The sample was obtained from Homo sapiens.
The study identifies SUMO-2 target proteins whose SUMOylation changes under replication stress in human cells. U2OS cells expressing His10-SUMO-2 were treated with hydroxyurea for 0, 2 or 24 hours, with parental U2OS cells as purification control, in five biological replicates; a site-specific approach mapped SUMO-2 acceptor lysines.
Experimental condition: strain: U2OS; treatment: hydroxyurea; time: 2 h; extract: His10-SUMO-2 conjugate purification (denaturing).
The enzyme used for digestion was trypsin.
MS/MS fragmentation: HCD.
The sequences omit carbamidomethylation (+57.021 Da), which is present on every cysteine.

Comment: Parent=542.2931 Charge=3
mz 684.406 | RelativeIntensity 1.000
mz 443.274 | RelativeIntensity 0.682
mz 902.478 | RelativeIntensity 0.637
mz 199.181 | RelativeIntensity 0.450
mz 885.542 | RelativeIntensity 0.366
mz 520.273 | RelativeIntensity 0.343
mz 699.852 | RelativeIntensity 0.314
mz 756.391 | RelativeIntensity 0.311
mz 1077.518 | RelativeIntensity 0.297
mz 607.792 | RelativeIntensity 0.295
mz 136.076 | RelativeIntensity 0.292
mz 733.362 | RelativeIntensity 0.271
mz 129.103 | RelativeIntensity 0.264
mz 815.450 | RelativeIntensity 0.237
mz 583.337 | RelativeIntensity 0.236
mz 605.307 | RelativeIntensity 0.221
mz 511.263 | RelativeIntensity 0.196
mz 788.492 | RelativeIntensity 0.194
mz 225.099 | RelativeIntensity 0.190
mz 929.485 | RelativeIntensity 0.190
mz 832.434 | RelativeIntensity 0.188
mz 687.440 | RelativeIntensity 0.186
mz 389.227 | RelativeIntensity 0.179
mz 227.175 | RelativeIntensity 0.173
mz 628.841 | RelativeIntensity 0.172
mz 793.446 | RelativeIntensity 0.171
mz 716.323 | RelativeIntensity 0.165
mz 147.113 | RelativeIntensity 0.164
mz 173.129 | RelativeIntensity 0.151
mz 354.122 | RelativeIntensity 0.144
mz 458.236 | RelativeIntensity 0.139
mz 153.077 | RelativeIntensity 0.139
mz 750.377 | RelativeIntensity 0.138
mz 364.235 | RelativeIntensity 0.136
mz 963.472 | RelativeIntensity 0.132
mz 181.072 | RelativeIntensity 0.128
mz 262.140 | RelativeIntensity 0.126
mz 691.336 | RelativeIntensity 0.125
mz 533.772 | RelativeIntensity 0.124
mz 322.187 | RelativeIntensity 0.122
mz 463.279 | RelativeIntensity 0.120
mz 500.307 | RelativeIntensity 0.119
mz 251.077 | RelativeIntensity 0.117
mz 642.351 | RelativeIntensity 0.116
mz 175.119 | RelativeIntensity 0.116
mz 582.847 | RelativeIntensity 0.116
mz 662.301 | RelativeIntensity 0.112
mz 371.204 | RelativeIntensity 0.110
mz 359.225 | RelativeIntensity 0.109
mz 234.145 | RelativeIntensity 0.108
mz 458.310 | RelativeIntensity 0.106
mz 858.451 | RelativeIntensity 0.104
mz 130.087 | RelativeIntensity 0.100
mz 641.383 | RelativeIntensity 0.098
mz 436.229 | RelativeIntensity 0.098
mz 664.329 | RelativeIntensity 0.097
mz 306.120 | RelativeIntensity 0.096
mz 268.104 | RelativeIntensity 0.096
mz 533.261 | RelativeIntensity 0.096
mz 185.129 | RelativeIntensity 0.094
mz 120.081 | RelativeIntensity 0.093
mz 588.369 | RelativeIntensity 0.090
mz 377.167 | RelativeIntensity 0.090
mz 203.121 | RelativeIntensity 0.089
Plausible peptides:
- ILALHNMVQFSHSK | 0.99
Modified residues: none
Calculated mass: 1623.8555 Da
Protein's organism: Homo sapiens
Precursor neutral mass: 1623.857 Da
What each peak is:
120.081	imm F
129.103	y1-18
130.087	y1-17
147.113	y1
199.181	a2
227.175	b2
234.145	y2
322.187	ALH internal
371.204	y3
436.229	ALHN internal
458.236	y4
605.307	y5
607.792	y10(2+)
664.329	y11(2+)
691.336	y12-17(2+)
699.852	y12(2+)
733.362	y6
756.391	y13(2+)
793.446	b7
832.434	y7
963.472	y8
1077.518	y9